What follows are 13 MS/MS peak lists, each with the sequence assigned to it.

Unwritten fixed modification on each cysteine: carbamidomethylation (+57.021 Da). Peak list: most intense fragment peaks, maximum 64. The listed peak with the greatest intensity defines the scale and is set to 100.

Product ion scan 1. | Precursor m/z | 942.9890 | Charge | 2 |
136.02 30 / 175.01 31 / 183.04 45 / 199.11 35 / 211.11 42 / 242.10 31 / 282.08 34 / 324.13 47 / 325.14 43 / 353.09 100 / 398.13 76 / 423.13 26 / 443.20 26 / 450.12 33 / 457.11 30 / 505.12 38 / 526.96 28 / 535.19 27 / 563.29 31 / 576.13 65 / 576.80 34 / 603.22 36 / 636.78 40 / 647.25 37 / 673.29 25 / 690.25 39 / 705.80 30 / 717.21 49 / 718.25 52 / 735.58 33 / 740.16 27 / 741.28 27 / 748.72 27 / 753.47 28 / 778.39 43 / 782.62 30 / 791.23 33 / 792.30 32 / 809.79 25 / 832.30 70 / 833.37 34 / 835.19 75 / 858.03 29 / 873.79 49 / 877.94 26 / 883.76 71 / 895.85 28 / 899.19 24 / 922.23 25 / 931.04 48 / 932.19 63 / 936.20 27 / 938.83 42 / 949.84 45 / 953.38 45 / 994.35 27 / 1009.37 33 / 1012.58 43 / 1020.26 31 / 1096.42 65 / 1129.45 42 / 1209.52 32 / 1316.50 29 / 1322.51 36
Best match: [Gln->pyro-Glu]-QLGAPLLISSMTGGTEQAK
Conf.: 0.99
Other possibilities: none
Mass error: -1.5 ppm
Explained intensity: 27%
Bonds covered: 11 of 18
Observed mass: 1883.963 Da
Order taken from the database: Q1-G3, T15-K19
Annotated peaks:
353.09: b4
1096.42: y11
576.13: y5
718.25: y14²⁺
690.25: y7
505.12: y10²⁺
1322.51: y13
282.08: b3
1009.37: y10
450.12: b5
791.23: y8
1209.52: y12
563.29: b6
535.19: a6
673.29: y7-NH3
922.23: y9

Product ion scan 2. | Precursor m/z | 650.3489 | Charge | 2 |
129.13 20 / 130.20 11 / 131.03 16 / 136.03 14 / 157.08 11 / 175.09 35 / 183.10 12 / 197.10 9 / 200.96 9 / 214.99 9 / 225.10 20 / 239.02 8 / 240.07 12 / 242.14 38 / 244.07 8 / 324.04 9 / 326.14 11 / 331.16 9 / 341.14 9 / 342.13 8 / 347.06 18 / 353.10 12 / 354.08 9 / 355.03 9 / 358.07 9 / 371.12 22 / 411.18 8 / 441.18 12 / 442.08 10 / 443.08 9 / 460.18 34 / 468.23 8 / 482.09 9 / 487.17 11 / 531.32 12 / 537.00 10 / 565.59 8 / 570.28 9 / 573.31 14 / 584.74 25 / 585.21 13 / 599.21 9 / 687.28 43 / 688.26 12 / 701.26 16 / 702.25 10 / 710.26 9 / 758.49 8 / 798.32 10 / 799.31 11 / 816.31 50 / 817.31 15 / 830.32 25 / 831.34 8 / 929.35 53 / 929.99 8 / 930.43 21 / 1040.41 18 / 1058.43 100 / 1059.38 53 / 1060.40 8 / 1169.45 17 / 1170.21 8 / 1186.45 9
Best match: IQELENLLGDR
Conf.: 0.99
Other possibilities: none
Mass error: +0.2 ppm
Explained intensity: 53%
Bonds covered: 9 of 10
Observed mass: 1298.683 Da
Order taken from the database: G9-D10
Annotated peaks:
1058.43: y9
1059.38: y9 13C
929.35: y8
816.31: y7
687.28: y6
242.14: b2
175.09: y1
460.18: y4
371.12: b3
225.10: b2-NH3
347.06: y3
817.31: y7 13C
573.31: y5
353.10: b3-H2O
688.26: y6 13C
799.31: y7-NH3
157.08: y1-H2O
798.32: y7-H2O
1186.45: y10
710.26: b6-NH3

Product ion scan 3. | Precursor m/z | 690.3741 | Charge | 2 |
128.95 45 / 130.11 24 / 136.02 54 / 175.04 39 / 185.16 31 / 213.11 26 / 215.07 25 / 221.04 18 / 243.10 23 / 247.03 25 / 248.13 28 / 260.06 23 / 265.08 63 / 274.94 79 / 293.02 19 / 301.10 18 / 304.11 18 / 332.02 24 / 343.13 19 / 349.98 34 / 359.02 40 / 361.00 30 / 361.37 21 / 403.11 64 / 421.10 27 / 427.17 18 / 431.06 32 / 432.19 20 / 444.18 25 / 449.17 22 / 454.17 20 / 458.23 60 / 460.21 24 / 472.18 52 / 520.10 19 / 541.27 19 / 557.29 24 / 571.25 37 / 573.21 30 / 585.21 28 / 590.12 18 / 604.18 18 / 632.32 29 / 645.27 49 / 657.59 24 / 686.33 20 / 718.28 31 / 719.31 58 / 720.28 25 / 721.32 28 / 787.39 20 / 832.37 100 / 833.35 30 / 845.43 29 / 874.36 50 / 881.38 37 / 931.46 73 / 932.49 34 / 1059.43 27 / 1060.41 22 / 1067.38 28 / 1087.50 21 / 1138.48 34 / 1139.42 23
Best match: EYGVVISGDVITK
Conf.: 0.99
Other possibilities: none
Mass error: -0.5 ppm
Explained intensity: 43%
Bonds covered: 8 of 12
Observed mass: 1378.734 Da
Order taken from the database: E1-Y2, G8-D9, V10-I11, T12-K13
Annotated peaks:
832.37: y8
274.94: b2-H2O
931.46: y9
265.08: a2
719.31: y7
136.02: imm Y
128.95: y1-H2O
932.49: y9 13C
349.98: b3
431.06: b4-H2O
833.35: y8 13C
632.32: y6
248.13: y2
421.10: a4
720.28: y7 13C
460.21: y4
332.02: b3-H2O
557.29: y5-H2O
449.17: b4
1087.50: y11
787.39: b8-H2O
293.02: b2
520.10: a5
343.13: y3-H2O

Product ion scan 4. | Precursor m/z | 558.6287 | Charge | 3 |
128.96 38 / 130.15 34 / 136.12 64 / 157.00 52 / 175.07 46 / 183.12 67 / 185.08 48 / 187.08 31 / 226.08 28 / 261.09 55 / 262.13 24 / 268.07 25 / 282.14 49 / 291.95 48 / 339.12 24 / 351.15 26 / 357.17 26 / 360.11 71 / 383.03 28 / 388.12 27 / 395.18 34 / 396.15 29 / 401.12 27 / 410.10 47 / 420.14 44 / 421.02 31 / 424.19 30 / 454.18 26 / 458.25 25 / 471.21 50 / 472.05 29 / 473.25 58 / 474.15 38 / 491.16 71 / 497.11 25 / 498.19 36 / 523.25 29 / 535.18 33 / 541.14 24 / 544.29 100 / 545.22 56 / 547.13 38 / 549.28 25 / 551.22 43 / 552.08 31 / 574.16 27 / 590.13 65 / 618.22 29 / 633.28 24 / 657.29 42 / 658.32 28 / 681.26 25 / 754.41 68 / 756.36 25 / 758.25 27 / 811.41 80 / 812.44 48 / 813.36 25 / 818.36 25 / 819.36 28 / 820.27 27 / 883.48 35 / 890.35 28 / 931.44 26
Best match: MCQAVTTAGPIAIVNK
Conf.: 0.99
Other possibilities: none
Mass error: +0.1 ppm
Explained intensity: 30%
Bonds covered: 11 of 15
Observed mass: 1672.864 Da
Order taken from the database: M1-C2, T6-A8, N15-K16
Annotated peaks:
544.29: y5
811.41: y8
491.16: b4
360.11: y3
754.41: y7
590.13: b5
473.25: y4
261.09: y2
812.44: y8 13C
291.95: b2
420.14: b3
657.29: y6

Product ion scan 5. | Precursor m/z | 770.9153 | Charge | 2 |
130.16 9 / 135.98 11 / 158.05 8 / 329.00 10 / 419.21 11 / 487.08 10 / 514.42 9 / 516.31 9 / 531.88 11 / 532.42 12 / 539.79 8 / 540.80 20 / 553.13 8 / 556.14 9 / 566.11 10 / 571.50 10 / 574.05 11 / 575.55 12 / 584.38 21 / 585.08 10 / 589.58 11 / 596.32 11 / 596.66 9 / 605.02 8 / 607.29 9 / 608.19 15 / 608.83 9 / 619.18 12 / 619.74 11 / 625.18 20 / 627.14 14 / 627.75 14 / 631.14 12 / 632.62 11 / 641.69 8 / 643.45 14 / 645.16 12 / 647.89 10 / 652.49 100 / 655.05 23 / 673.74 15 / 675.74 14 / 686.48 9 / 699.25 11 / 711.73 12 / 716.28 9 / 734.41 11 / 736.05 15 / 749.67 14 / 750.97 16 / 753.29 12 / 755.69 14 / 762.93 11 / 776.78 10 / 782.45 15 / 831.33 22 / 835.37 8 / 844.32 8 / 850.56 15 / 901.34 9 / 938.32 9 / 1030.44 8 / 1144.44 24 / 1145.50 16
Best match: RFDIALAGGQDHLK
Conf.: 0.99
Other possibilities: none
Mass error: +0.2 ppm
Explained intensity: 16%
Bonds covered: 7 of 13
Observed mass: 1539.816 Da
Order taken from the database: R1-D3, A7-G8, Q10-D11, H12-K14
Annotated peaks:
1144.44: b11
1145.50: b11 13C
532.42: b4
419.21: b3
699.25: b6-NH3
938.32: y9
716.28: b6
514.42: b4-H2O
130.16: y1-NH3
901.34: b9
844.32: b8
553.13: y11-H2O²⁺

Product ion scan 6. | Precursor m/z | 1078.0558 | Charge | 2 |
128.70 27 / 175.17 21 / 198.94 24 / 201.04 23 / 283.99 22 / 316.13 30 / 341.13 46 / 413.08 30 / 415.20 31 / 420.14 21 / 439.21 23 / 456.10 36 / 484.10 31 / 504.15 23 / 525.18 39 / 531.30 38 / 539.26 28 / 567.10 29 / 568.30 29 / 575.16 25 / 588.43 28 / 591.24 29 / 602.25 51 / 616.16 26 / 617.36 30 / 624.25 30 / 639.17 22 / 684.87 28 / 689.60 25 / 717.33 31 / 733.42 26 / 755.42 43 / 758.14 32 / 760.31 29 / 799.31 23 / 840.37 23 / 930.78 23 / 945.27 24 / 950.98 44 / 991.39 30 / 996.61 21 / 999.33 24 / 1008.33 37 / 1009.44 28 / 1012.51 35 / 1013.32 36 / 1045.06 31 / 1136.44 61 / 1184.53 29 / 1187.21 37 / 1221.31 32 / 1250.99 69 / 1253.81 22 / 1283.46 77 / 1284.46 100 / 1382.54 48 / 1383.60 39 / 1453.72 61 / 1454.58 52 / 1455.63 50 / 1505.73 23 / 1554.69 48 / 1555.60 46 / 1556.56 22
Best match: VSIDSVTAVFQQYDAASVVR
Conf.: 0.99
Other possibilities: none
Mass error: +0.6 ppm
Explained intensity: 35%
Bonds covered: 11 of 19
Observed mass: 2154.097 Da
Order taken from the database: V1-D4, S5-V6, Q12-Y13, A16-V19
Annotated peaks:
1283.46: y11
1136.44: y10
1453.72: y13
1454.58: y13 13C
602.25: y6
1554.69: y14
1382.54: y12
1555.60: y14 13C
755.42: b8-H2O
1383.60: y12 13C
531.30: y5
1008.33: y9
717.33: y7
484.10: b5-H2O
415.20: b4
991.39: y9-NH3 or a10
1009.44: y9 13C
175.17: y1

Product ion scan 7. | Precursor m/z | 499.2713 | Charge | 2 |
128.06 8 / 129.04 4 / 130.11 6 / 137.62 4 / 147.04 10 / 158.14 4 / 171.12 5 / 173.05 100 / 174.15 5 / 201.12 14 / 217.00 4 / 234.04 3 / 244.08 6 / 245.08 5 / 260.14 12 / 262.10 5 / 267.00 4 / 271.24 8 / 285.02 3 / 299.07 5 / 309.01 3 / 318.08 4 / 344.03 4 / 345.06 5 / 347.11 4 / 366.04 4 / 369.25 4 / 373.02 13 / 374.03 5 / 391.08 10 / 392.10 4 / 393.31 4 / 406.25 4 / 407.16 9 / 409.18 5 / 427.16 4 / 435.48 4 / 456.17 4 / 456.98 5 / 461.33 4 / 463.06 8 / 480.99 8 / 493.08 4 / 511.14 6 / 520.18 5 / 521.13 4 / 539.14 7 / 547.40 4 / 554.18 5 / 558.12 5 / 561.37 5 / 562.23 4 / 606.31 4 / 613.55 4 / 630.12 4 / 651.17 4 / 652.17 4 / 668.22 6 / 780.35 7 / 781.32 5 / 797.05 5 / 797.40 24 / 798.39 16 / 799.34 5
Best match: SIENFFLK
Conf.: 0.99
Other possibilities: none
Mass error: +0.0 ppm
Explained intensity: 41%
Bonds covered: 6 of 7
Observed mass: 996.528 Da
Order taken from the database: S1-I2
Annotated peaks:
173.05: a2
797.40: y6
201.12: b2
260.14: y2
147.04: y1
407.16: y3
780.35: y6-NH3
668.22: y5
554.18: y4
427.16: b4-NH3

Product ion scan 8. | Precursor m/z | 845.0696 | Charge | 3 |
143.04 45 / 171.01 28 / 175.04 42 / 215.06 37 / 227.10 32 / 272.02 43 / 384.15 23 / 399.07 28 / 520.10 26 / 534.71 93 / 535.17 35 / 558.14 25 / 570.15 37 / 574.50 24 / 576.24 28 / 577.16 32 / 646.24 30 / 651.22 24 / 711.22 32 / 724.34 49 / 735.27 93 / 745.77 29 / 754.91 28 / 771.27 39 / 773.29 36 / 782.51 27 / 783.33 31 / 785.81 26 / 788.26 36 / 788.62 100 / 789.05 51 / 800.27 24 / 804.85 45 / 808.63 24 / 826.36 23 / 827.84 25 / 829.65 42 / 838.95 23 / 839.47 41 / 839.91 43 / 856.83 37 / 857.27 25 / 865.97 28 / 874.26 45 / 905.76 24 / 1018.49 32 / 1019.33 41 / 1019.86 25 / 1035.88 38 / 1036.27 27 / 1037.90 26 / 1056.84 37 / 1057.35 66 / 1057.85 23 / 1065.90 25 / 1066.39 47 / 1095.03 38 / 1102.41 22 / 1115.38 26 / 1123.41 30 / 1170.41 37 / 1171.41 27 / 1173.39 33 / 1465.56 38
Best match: GITMGFVDLMREDHVEQDRER
Conf.: 0.90
Other possibilities: none
Mass error: +0.8 ppm
Explained intensity: 31%
Bonds covered: 10 of 20
Observed mass: 2532.187 Da
Order taken from the database: G5-D8, R11-D13, H14-R19
Annotated peaks:
788.62: y19³⁺
735.27: y11²⁺
1066.39: y17²⁺
143.04: a2
272.02: b3
175.04: y1
1465.56: b13
856.83: y13²⁺
535.17: b14³⁺ or y8²⁺
711.22: y17³⁺
171.01: b2
754.91: y18³⁺
1037.90: y16²⁺ or b18²⁺
1115.38: b19²⁺
558.14: y4-NH3
800.27: y12²⁺
838.95: precursor-H2O³⁺
826.36: y20³⁺

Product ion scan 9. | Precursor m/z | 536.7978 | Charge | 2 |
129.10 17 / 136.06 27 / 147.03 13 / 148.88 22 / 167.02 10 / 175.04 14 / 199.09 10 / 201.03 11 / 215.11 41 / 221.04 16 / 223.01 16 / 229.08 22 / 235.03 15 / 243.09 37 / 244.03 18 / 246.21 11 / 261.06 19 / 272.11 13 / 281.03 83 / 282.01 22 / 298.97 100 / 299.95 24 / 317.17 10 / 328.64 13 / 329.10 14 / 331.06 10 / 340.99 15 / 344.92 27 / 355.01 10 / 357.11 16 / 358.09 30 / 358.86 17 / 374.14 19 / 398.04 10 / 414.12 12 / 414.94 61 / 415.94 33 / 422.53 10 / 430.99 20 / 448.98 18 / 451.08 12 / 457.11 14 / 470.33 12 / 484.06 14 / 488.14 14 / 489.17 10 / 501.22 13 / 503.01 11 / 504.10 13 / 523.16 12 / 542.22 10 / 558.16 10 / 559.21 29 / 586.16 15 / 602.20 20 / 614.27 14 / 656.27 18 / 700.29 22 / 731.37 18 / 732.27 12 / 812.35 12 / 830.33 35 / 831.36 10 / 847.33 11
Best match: IEVEEVINK
Conf.: 0.99
Other possibilities: none
Mass error: -0.1 ppm
Explained intensity: 19%
Bonds covered: 6 of 8
Observed mass: 1071.581 Da
Order taken from the database: I1-E2, E5-V6
Annotated peaks:
215.11: a2
243.09: b2
830.33: y7
602.20: y5
261.06: y2
374.14: y3
731.37: y6
357.11: y3-NH3 or y6-H2O²⁺
147.03: y1
812.35: b7
831.36: y7 13C

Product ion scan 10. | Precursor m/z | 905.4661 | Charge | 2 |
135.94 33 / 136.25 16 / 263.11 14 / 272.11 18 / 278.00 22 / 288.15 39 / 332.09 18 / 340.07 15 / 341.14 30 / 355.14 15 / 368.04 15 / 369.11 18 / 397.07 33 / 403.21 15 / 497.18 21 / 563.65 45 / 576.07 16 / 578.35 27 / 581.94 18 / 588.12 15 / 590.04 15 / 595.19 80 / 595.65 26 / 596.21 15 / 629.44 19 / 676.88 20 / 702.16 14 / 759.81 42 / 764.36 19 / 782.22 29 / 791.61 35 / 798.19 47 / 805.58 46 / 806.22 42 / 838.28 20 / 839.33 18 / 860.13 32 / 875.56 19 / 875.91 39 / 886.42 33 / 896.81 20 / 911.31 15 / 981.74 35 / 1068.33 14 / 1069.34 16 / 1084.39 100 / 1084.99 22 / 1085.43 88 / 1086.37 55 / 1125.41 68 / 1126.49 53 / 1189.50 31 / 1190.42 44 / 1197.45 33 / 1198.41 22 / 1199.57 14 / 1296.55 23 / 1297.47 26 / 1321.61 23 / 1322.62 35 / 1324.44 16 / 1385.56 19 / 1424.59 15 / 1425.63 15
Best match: QGSLQVLPASENWQPR
Conf.: 0.90
Other possibilities: none
Mass error: +0.4 ppm
Explained intensity: 19%
Bonds covered: 5 of 15
Observed mass: 1808.918 Da
Order taken from the database: Q1-L4, P8-Q14, P15-R16
Annotated peaks:
1084.39: y9
595.19: b6-H2O
1197.45: y10
1296.55: y11
1198.41: y10 13C
497.18: b5-NH3
272.11: y2
369.11: b4-NH3
368.04: b4-H2O
1425.63: y12 13C
1424.59: y12

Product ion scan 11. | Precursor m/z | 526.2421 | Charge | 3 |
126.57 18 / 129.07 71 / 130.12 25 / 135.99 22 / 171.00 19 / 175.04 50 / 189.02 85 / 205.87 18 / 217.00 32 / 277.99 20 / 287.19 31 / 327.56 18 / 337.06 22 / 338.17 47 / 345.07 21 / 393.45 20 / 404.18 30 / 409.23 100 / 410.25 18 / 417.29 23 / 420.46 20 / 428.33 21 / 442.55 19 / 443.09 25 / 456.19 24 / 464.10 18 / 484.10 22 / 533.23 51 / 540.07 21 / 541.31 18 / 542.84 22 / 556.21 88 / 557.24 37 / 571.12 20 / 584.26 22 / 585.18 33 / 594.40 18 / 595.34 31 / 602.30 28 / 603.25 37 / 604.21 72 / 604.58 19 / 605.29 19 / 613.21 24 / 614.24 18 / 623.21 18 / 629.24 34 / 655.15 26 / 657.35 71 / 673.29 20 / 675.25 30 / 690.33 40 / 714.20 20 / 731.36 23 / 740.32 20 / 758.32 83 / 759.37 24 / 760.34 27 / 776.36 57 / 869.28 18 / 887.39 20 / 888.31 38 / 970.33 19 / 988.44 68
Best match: SEEDKTETTFAYR
Conf.: 0.99
Other possibilities: none
Mass error: -0.5 ppm
Explained intensity: 42%
Bonds covered: 9 of 12
Observed mass: 1575.704 Da
Order taken from the database: S1-E2, E3-K5
Annotated peaks:
409.23: y3
556.21: y4
189.02: a2
758.32: y6
657.35: y5
988.44: y8
175.04: y1
338.17: y2
690.33: b6
557.24: y4 13C
585.18: b10²⁺
217.00: b2
443.09: b4-H2O
759.37: y6 13C
135.99: imm Y
887.39: y7
740.32: y6-H2O
571.12: b5-H2O

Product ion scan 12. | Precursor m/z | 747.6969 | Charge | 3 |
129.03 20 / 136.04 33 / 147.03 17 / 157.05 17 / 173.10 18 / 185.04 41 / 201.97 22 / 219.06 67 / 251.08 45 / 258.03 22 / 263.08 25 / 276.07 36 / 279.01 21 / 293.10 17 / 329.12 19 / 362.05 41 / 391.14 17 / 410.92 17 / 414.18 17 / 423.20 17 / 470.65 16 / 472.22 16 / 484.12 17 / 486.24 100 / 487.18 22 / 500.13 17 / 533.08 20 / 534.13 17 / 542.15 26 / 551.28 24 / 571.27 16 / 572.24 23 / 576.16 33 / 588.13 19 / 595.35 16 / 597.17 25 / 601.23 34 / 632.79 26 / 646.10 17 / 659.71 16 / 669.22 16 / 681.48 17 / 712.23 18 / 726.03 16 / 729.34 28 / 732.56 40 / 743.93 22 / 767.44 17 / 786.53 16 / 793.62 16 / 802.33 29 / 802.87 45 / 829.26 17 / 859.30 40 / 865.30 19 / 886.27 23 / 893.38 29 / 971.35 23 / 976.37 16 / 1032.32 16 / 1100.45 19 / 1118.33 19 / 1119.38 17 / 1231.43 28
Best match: VFDYLSGDNCVLEKDPLEK
Conf.: 0.99
Other possibilities: none
Mass error: +0.8 ppm
Explained intensity: 33%
Bonds covered: 9 of 18
Observed mass: 2240.069 Da
Order taken from the database: V1-D3, S6-V11, L12-E13, P16-L17
Annotated peaks:
486.24: y4
219.06: a2
802.87: y14²⁺
362.05: b3
859.30: y15²⁺
276.07: y2
601.23: y5
136.04: imm Y
729.34: y6
971.35: y8
487.18: y4 13C
258.03: y2-H2O
129.03: y1-H2O
147.03: y1

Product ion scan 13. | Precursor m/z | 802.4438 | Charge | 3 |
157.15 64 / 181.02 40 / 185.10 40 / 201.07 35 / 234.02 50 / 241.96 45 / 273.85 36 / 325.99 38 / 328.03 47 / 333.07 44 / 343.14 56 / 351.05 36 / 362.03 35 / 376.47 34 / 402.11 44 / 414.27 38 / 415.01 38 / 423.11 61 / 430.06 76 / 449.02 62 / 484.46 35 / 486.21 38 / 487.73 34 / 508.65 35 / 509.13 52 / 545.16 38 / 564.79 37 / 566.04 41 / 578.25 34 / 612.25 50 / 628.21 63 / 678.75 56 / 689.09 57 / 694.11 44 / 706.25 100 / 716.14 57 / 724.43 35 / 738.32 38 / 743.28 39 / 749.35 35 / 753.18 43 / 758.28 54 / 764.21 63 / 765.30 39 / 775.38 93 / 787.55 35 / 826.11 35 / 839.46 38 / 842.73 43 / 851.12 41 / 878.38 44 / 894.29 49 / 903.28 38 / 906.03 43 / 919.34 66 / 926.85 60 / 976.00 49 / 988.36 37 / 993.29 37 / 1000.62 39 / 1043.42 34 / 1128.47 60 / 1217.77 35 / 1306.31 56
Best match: KALETYPPLDIINVFLLNGM[Oxidation]K
Conf.: 0.90
Other possibilities: none
Mass error: +0.8 ppm
Explained intensity: 11%
Bonds covered: 5 of 20
Observed mass: 2404.310 Da
Order taken from the database: K1-L3, E4-Y6, P7-D10, I11-L16, L17-N18, G19-K21
Annotated peaks:
706.25: b6
157.15: b3²⁺
1128.47: b10
564.79: b10²⁺
351.05: y3
578.25: y5

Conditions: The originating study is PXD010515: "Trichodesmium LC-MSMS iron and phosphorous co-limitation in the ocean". The biological material was derived from Trichodesmium erythraeum IMS101. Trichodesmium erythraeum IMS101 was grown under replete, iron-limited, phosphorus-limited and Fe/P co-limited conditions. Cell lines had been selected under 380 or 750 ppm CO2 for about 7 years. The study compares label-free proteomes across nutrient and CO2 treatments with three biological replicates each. Proteins extracted, embedded in polyacrylamide tube gel, reduced, alkylated, trypsin digested, peptides extracted; label-free LC-MS/MS on Orbitrap Fusion. The sample: strain: IMS101. Proteins were subjected to digestion with trypsin. Acquired on Orbitrap Fusion. Low-resolution MS/MS; allow 0.5 m/z on fragment masses.